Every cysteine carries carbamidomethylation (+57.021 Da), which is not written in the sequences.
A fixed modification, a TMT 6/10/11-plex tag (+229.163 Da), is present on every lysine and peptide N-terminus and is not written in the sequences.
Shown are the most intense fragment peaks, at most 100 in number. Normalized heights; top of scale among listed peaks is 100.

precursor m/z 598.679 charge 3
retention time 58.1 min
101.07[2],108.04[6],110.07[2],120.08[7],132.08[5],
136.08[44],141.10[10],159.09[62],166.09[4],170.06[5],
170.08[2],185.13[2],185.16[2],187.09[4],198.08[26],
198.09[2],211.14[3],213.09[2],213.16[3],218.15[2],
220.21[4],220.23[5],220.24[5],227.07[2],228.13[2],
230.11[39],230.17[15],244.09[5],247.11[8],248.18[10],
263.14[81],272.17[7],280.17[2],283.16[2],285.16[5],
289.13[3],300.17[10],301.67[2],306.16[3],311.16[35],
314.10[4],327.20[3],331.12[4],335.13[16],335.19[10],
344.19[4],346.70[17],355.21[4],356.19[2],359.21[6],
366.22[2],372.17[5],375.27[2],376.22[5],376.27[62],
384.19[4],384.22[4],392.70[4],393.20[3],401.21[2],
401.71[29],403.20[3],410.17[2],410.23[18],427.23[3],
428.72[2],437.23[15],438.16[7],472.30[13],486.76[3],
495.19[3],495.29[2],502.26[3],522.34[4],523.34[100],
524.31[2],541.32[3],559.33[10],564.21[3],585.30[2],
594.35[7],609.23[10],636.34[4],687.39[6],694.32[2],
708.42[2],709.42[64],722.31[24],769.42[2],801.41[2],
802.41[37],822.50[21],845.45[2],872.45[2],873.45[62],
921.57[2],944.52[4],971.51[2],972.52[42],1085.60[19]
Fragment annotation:
101.07: Q immonium
120.08: F immonium
159.09: W immonium
185.16: VL-CO internal
213.16: VL internal
230.17: whole tag
244.09: QD internal
272.17: LW-CO internal
300.17: LW internal
331.12: SQD internal
346.70: y3-NH3++
355.21: y3++
359.21: b1
376.27: y1
472.30: b2
523.34: y2
541.32: b3-H2O
559.33: b3
687.39: b4
709.42: y3
802.41: b5
822.50: y4
845.45: a6
873.45: b6
921.57: y5
944.52: a7
972.52: b7
1085.60: b8
Assignment: ELSQDAVLWFK
Reliability: very strong
Close rivals: -
Mods: only the fixed ones
Molecular formula: C79[13C]8H134N16[15N]2O22
Calculated monoisotopic mass: 1793.0129 Da
Bond coverage: 10 of 10
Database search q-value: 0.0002
Protein's organism: Oceanidesulfovibrio marinus

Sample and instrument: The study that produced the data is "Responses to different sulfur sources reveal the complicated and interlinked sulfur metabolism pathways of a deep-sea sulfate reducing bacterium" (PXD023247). Source organism: Oceanidesulfovibrio marinus. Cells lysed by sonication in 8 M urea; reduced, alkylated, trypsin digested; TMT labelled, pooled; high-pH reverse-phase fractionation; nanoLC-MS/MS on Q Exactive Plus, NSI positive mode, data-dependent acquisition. Recorded for this sample: run type: fraction series; strain: CS1; material: cells. Protease used: trypsin. Instrument used: Q Exactive Plus. Fragmentation used: HCD.